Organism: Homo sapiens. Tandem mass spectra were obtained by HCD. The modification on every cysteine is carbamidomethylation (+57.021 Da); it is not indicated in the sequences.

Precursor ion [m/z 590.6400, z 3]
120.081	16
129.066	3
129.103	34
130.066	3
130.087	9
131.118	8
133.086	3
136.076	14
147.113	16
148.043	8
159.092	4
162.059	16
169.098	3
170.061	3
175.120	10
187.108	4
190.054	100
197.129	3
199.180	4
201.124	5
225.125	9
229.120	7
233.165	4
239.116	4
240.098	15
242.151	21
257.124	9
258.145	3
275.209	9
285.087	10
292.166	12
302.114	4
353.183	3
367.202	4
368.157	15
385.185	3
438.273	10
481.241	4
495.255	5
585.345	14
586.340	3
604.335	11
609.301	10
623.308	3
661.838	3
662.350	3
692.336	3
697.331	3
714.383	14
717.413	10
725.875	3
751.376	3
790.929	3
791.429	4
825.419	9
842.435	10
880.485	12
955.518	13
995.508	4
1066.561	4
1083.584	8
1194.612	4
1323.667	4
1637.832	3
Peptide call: (+42.01)-M(+15.99)LQQQQLQEFYKK
How sure: very likely, 90%
Not ruled out: none close
Mods: acetylation on the N-terminus and oxidation on M1 | Elemental formula: C79H124N20O24S | Calculated monoisotopic mass: 1768.8818 Da | Backbone bonds with an ion: 9 of 12 | Order not shown by the fragments: L2-Q5
Peak labels:
* 120.081 = Imm-F
* 129.103 = y1-18
* 130.087 = y1-17
* 136.076 = Imm-Y
* 147.113 = y1
* 162.059 = a1
* 190.054 = b1
* 242.151 = internal LQ
* 257.124 = internal QQ
* 275.209 = y2
* 292.166 = internal YK
* 367.202 = b3-64
* 385.185 = internal QQQ
* 438.273 = y3
* 495.255 = b4-64
* 585.345 = y4
* 661.838 = y10-17^2+
* 714.383 = y5
* 725.875 = y11-17^2+
* 751.376 = b6-64
* 790.929 = y12^2+
* 791.429 = y12^2+ iso1
* 825.419 = y6-17
* 842.435 = y6
* 955.518 = y7
* 1066.561 = y8-17
* 1083.584 = y8
* 1194.612 = y9-17